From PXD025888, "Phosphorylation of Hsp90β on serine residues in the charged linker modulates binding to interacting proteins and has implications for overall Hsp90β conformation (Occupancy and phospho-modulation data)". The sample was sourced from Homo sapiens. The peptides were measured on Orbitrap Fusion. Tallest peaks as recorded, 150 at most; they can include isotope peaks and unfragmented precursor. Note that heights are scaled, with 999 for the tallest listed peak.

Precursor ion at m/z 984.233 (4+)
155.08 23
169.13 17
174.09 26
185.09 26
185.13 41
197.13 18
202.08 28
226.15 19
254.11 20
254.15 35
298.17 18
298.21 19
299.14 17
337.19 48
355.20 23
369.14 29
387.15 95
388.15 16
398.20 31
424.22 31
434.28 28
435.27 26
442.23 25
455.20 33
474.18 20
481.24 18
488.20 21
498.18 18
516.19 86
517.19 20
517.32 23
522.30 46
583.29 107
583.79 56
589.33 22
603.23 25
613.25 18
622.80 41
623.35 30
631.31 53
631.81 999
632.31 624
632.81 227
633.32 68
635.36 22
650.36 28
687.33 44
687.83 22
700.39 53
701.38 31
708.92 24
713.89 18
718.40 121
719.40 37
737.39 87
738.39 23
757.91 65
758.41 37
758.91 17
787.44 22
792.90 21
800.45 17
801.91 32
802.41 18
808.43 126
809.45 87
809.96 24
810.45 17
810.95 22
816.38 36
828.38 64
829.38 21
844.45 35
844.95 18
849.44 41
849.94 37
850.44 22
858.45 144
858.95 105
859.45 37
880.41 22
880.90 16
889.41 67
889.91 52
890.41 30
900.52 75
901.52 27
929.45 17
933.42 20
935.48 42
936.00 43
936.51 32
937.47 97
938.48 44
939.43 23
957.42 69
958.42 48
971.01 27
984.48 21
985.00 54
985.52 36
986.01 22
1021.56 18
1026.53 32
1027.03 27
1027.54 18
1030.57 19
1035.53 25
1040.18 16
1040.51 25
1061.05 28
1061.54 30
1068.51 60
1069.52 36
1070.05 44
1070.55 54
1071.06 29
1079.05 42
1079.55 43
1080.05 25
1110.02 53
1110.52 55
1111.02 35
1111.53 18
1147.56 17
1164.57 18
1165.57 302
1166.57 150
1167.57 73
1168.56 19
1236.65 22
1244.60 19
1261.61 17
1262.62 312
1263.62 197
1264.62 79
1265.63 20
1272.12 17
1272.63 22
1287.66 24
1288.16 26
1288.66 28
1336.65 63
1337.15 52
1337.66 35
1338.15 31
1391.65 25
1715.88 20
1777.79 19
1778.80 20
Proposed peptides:
- NSPVTK(+8.01)T(+79.97)PPR(+10.01)DLPTIPGVTSPSSDEPPMEASQSHLR(+10.01) (0.95)
Elemental formula: C145[13C]18H266N37[15N]10O60PS; Explained intensity: 82%; Bond coverage: 22 of 35; Protein match: Eukaryotic translation initiation factor 4E-binding protein 1 (EIF4EBP1, Q13541); Taxon: Homo sapiens; Observed mass: 3932.903 Da; Order taken from the database: N1-S2, T5-K6, P8-T14, P16-G17, V18-T19, P21-D24
Assignments: 155.08: internal PG; 169.13: internal PV-CO; 174.09: a2; 185.09: internal SP; 185.13: y1; 197.13: internal PV; 202.08: b2; 254.15: internal PGV; 298.17: internal PVT; 298.21: y2; 299.14: b3; 355.20: internal PGVT; 387.15: internal PSSD; 388.15: internal PSSD M+1; 398.20: b4; 434.28: internal PVTK(+8.01); 435.27: y3; 442.23: internal PGVTS; 455.20: internal EPPM; 481.24: b5-H2O; 516.19: internal PSSDE; 517.19: internal PSSDE M+1; 522.30: y4; 583.29: y10²⁺; 583.79: y10²⁺ M+1; 589.33: internal PPR(+10.01)DL; 613.25: internal PSSDEP; 622.80: y11-H2O²⁺; 631.81: y11²⁺; 632.31: y11²⁺ M+1; 632.81: y11²⁺ M+2; 633.32: y11²⁺ M+3; 635.36: b6; 650.36: y5; 687.33: y12-H2O²⁺; 687.83: y12-H2O²⁺ M+1; 718.40: b7-H3PO4; 719.40: b7-H3PO4 M+1; 737.39: y6; 738.39: y6 M+1; 792.90: b14-H2O²⁺; 801.91: b14²⁺; 802.41: b14²⁺ M+1; 808.43: y7; 809.45: y7 M+1; 810.45: y7 M+2; 816.38: b7; 849.44: b15-H2O²⁺; 849.94: b15-H2O²⁺ M+1; 850.44: b15-H2O²⁺ M+2; 858.45: b15²⁺; 858.95: b15²⁺ M+1; 859.45: b15²⁺ M+2; 880.90: y16-NH3²⁺; 889.41: y16²⁺; 889.91: y16²⁺ M+1; 890.41: y16²⁺ M+2; 935.48: b17²⁺; 936.00: b17²⁺ M+1; 936.51: b17²⁺ M+2; 937.47: y8; 938.48: y8 M+1; 1026.53: b19-H2O²⁺; 1027.03: b19-H2O²⁺ M+1; 1027.54: b19-H2O²⁺ M+2; 1035.53: b19²⁺; 1040.18: y29³⁺; 1040.51: y29³⁺ M+1; 1068.51: y9; 1069.52: y9 M+1; 1070.05: b20-H2O²⁺; 1070.55: b20-H2O²⁺ M+1; 1071.06: b20-H2O²⁺ M+2; 1079.05: b20²⁺; 1079.55: b20²⁺ M+1; 1080.05: b20²⁺ M+2; 1110.02: y21²⁺; 1110.52: y21²⁺ M+1; 1111.02: y21²⁺ M+2; 1111.53: y21²⁺ M+3; 1147.56: y10-H2O; 1165.57: y10; 1166.57: y10 M+1; 1167.57: y10 M+2; 1168.56: y10 M+3; 1244.60: y11-H2O; 1262.62: y11; 1263.62: y11 M+1; 1264.62: y11 M+2; 1265.63: y11 M+3; 1272.12: b24²⁺; 1272.63: b24²⁺ M+1; 1287.66: b25-H3PO4²⁺; 1288.16: b25-H3PO4²⁺ M+1; 1288.66: b25-H3PO4²⁺ M+2; 1336.65: b25²⁺; 1337.15: b25²⁺ M+1; 1337.66: b25²⁺ M+2; 1338.15: b25²⁺ M+3; 1391.65: y12; 1715.88: b15; 1777.79: y16; 1778.80: y16 M+1